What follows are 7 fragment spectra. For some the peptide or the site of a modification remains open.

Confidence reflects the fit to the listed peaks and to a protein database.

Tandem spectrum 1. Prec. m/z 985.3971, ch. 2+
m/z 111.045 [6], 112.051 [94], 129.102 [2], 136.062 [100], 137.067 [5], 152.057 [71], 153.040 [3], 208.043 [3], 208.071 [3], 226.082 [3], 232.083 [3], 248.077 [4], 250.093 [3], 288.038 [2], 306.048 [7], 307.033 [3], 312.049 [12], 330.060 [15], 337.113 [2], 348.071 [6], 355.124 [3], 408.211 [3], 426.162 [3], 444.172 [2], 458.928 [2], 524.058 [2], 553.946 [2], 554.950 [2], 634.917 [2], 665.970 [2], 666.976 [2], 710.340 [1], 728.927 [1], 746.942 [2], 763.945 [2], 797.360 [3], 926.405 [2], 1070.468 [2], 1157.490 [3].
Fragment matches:
129.102 → y(1)-H2O
408.211 → y(4)
444.172 → b(5)-H2O
710.340 → y(8)
797.360 → y(9)
926.405 → y(10)
1070.468 → y(12)
1157.490 → y(13)
Matches:
1. ESSSAAS(+79.97)ISGSESGSSASSSK (possible, 50%)
2. ESSS(+79.97)AASISGSESGSSASSSK (unlikely, 15%)
3. ESS(+79.97)SAASISGSESGSSASSSK (unlikely, 10%)
4. ES(+79.97)SSAASISGSESGSSASSSK (unlikely, 10%)
5. something unlisted (unlikely, 15%)
Protein match: Uncharacterized protein (NCU07696, Q7S9K9); Taxon: Neurospora crassa; Observed mass: 1968.780 Da

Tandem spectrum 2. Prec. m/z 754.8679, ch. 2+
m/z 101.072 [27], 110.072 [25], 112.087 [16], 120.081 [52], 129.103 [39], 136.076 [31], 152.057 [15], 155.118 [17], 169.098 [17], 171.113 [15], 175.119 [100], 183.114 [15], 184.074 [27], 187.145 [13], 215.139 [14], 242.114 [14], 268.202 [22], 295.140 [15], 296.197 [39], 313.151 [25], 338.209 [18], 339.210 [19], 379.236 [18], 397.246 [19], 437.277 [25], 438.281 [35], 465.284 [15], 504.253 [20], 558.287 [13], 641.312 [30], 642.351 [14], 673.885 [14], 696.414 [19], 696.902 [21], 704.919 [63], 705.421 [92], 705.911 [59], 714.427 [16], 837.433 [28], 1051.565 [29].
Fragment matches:
110.072 → H immonium
112.087 → R-NH3 immonium
175.119 → y(1)
183.114 → b(2)-H3PO4
296.197 → b(3)-H3PO4
397.246 → b(4)-H3PO4
504.253 → y(4)
558.287 → y(9)++
641.312 → y(5)
837.433 → y(7)-CH4SO
1051.565 → y(9)-CH4SO
Matches:
1. S(+79.97)LITLM(+15.99)LHNNTR (confident, 99%)
Error: -0.4 ppm; Protein match: Uncharacterized protein (NCU04718, Q7S642); Taxon: Neurospora crassa; Observed mass: 1507.721 Da

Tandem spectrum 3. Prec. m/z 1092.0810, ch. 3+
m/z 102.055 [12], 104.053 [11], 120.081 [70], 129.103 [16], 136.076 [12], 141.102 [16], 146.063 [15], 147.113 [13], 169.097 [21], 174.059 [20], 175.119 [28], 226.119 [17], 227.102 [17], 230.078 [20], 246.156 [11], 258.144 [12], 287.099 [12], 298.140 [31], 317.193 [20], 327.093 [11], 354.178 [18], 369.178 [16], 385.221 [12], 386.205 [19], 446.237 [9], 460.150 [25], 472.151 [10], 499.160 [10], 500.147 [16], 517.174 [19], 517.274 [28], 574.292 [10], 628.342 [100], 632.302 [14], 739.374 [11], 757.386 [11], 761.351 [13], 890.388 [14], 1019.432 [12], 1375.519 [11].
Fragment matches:
102.055 → E immonium
104.053 → M immonium
120.081 → F immonium
129.103 → y(1)-H2O
136.076 → Y immonium
146.063 → a(1)
147.113 → y(1)
174.059 → b(1)
226.119 → int. PQ
227.102 → int. EP
230.078 → int. DN
258.144 → y(2)-NH3
287.099 → int. DNG
354.178 → int. PQQ
385.221 → y(3)-H2O
386.205 → y(3)-NH3
460.150 → b(4)
499.160 → b(5)-H2O
500.147 → b(5)-NH3
517.174 → b(5)
628.342 → y(5)
739.374 → y(6)-H2O
757.386 → y(6)
Matches:
1. (+42.01)-MDNGGFDGGFGAGGGDEGGFGS(+79.97)DGGGYEPQQQK (possible, 50%)
2. (+42.01)-MDNGGFDGGFGAGGGDEGGFGSDGGGY(+79.97)EPQQQK (unlikely, 5%)
3. something unlisted (possible, 45%)
Observed mass: 3273.221 Da

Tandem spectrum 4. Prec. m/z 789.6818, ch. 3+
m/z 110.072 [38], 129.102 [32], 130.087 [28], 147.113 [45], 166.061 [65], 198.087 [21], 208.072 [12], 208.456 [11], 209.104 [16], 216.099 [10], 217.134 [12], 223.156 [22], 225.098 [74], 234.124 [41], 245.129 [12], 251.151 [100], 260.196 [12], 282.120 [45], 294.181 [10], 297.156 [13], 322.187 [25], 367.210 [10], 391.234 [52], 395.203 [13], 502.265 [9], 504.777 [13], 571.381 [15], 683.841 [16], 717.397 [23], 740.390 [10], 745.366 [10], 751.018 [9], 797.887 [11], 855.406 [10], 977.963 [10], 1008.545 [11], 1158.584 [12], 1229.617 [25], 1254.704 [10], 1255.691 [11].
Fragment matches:
129.102 → y(1)-H2O
130.087 → y(1)-NH3
147.113 → y(1)
198.087 → b(2)-H2O
216.099 → b(2)
297.156 → b(3)-H2O
504.777 → y(9)++
797.887 → y(15)-H3PO4++
855.406 → y(16)-H3PO4++
977.963 → y(19)-H3PO4++
1008.545 → y(9)
Matches:
1. QSVSSADSDSLS(+79.97)DYRDGLTGVK (unlikely, 35%)
2. QSVSSADS(+79.97)DSLSDYRDGLTGVK (unlikely, 30%)
3. QSVSSADSDS(+79.97)LSDYRDGLTGVK (unlikely, 20%)
Protein match: Developmental regulator flbA (NCU08319, V5IQ27); Taxon: Neurospora crassa; Observed mass: 2366.024 Da

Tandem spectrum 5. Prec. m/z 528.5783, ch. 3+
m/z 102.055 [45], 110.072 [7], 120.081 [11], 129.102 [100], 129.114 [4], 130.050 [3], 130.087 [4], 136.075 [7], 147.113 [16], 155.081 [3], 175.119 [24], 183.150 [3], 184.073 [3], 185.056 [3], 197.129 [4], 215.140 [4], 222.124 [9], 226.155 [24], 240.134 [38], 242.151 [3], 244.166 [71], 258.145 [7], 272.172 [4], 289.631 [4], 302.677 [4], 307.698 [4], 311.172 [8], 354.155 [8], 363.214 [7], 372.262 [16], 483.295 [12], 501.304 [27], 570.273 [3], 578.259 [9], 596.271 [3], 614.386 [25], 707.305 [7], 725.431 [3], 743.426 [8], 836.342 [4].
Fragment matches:
102.055 → a(1)
129.102 → y(1)-H2O
130.087 → y(1)-NH3
147.113 → y(1)
226.155 → y(2)-H2O
240.134 → b(2)-H2O
242.151 → y(4)-H2O++
244.166 → y(2)
258.145 → b(2)
307.698 → y(5)++
311.172 → b(3)-H2O
363.214 → y(6)-H2O++
372.262 → y(3)
483.295 → y(4)-H2O
501.304 → y(4)
614.386 → y(5)
743.426 → y(6)
Matches:
1. EKATS(+79.97)DEEIEKPK (likely, 75%)
2. EKAT(+79.97)SDEEIEKPK (unlikely, 25%)
Protein match: PH domain-containing protein (NCU00935, Q7SFB2); Taxon: Neurospora crassa; Observed mass: 1582.713 Da

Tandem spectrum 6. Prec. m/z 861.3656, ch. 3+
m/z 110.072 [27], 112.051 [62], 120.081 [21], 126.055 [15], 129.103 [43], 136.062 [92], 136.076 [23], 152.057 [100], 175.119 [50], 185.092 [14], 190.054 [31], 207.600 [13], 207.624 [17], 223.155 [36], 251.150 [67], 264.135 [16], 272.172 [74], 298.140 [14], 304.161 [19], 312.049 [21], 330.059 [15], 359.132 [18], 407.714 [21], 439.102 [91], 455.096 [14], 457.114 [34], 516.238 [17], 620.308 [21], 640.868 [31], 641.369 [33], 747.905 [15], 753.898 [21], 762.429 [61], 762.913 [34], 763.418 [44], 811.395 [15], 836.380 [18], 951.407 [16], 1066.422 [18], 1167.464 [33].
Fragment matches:
110.072 → H immonium
175.119 → y(1)
223.155 → a(2)
251.150 → b(2)
304.161 → y(2)
620.308 → y(6)
836.380 → y(8)
951.407 → y(9)
1066.422 → y(10)
1167.464 → y(11)
Matches:
1. HLPATSSS(+79.97)PPSSSVTDDSETSGAER (possible, 50%)
2. HLPATSS(+79.97)SPPSSSVTDDSETSGAER (unlikely, 15%)
3. HLPATS(+79.97)SSPPSSSVTDDSETSGAER (unlikely, 10%)
4. HLPAT(+79.97)SSSPPSSSVTDDSETSGAER (unlikely, 5%)
5. something unlisted (unlikely, 20%)
Observed mass: 2581.075 Da

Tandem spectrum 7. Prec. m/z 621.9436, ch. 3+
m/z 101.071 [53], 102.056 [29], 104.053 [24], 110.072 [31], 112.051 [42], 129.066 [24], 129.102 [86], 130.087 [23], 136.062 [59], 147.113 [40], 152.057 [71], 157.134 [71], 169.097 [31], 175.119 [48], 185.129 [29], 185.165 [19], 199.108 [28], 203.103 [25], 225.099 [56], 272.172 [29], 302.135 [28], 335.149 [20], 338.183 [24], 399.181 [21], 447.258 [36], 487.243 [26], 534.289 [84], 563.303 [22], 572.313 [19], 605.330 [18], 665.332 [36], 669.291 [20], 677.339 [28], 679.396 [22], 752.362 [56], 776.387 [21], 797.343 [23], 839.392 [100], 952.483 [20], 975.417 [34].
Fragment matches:
101.071 → a(1)
102.056 → E immonium
104.053 → M immonium
129.102 → y(1)-H2O
130.087 → y(1)-NH3
147.113 → y(1)
447.258 → y(5)
534.289 → y(6)
665.332 → y(7)
752.362 → y(8)
839.392 → y(9)
952.483 → y(10)
Matches:
1. QGSKS(+79.97)SEQLSSMSGGSVK (unlikely, 35%)
2. QGSKSS(+79.97)EQLSSMSGGSVK (unlikely, 30%)
3. QGS(+79.97)KSSEQLSSMSGGSVK (unlikely, 25%)
Protein match: GTPase activating protein (NCU03852, Q7RW81); Taxon: Neurospora crassa; Observed mass: 1862.809 Da

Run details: Sample origin: Neurospora crassa. The proteins had been digested by trypsin. Spectra from Q Exactive.